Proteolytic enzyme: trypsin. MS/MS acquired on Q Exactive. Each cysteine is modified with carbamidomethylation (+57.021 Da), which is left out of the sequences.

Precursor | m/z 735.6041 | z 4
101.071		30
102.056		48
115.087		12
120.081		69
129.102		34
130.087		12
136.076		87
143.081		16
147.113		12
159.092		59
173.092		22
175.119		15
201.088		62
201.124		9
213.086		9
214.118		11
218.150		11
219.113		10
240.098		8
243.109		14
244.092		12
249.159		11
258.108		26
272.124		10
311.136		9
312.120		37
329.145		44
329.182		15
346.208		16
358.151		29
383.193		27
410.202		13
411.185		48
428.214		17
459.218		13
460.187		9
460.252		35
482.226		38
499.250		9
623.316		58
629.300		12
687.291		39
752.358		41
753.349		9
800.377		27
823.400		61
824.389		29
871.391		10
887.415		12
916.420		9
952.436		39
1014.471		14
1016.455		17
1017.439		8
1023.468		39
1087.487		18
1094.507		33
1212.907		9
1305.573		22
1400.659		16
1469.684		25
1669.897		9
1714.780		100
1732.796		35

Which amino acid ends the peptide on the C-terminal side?
Lysine (K)

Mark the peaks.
[(101.07, "a1+"), (102.06, "immonium E"), (115.09, "int(AA-CO)"), (120.08, "immonium F"), (129.10, "y1-H2O+"), (130.09, "y1-NH3+"), (136.08, "immonium Y"), (143.08, "int(AA)"), (147.11, "y1+"), (173.09, "int(EA-CO)"), (201.09, "int(EA)"), (201.12, "y2-NH3+"), (218.15, "y2+"), (219.11, "int(AF)"), (240.10, "b2-H2O+"), (243.11, "int(NQ)"), (244.09, "int(QD)"), (258.11, "b2+"), (272.12, "int(AAE)"), (311.14, "b3-H2O+"), (312.12, "b3-NH3+"), (329.15, "b3+"), (329.18, "y3-NH3+"), (346.21, "y3+"), (410.20, "b4-H2O+"), (411.19, "b4-NH3+"), (428.21, "b4+"), (460.25, "y4+"), (482.23, "b5-NH3+"), (499.25, "b5+"), (623.32, "y5+"), (629.30, "b6-NH3+"), (752.36, "y6+"), (800.38, "b15-H2O++"), (823.40, "y7+"), (952.44, "y8+"), (1023.47, "y9+"), (1094.51, "y10+"), (1400.66, "b13-H2O+"), (1714.78, "b16-H2O+"), (1732.80, "b16+")]

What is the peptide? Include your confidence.
QEAVAFAESIKEDAQDIAAEAEYNQAK
Confidence: 99%

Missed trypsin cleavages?
1 found, after K11.

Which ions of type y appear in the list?
y1, y2, y3, y4, y5, y6, y7, y8, y9 and y10.